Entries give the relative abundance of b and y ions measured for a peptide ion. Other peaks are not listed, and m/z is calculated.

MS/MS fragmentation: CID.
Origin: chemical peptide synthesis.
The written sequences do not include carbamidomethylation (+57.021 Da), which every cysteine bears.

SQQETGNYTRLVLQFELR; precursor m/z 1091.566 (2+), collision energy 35
344.16;2 b3
417.25;3 y3
473.20;3 b4
564.31;10 y4
574.25;2 b5
583.27;1 b10(2+)
587.36;2 y9(2+)
631.27;3 b6
637.88;2 y10(2+)
639.81;1 b11(2+)
689.34;2 b12(2+)
692.37;16 y5
719.41;7 y11(2+)
745.31;4 b7
776.44;5 y12(2+)
805.46;51 y6
809.91;2 b14(2+)
855.47;99 y14(2+)
883.45;1 b15(2+)
904.53;27 y7
908.37;3 b8
919.99;8 y15(2+)
984.02;12 y16(2+)
1004.51;3 b17(2+)
1009.42;3 b9
1017.61;38 y8
1165.52;17 b10
1173.71;3 y9
1274.76;4 y10
1278.61;8 b11
1377.68;36 b12
1437.82;3 y11
1490.76;29 b13
1551.86;2 y12
1608.89;1 y13
1618.82;26 b14
1709.93;1 y14
1765.89;12 b15
1838.98;1 y15
1894.93;100 b16
1967.03;1 y16

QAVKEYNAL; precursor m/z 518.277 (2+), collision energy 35
200.10;7 b2
203.14;22 y2
214.14;1 b4(2+)
299.17;28 b3
317.18;18 y3
360.19;1 b6(2+)
369.20;1 y6(2+)
417.21;9 b7(2+)
418.73;3 y7(2+)
427.27;3 b4
452.73;100 b8(2+)
454.25;2 y8(2+)
480.25;10 y4
556.31;2 b5
609.29;7 y5
719.37;10 b6
737.38;31 y6
833.42;11 b7
836.45;26 y7
904.45;13 b8
907.49;2 y8

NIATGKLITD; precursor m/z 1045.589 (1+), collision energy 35
299.17;2 b3
348.18;1 y3
400.22;10 b4
457.24;5 b5
461.26;1 y4
585.34;13 b6
589.36;3 y5
646.38;12 y6
698.42;63 b7
747.42;19 y7
811.50;100 b8
818.46;21 y8
912.55;46 b9
931.55;3 y9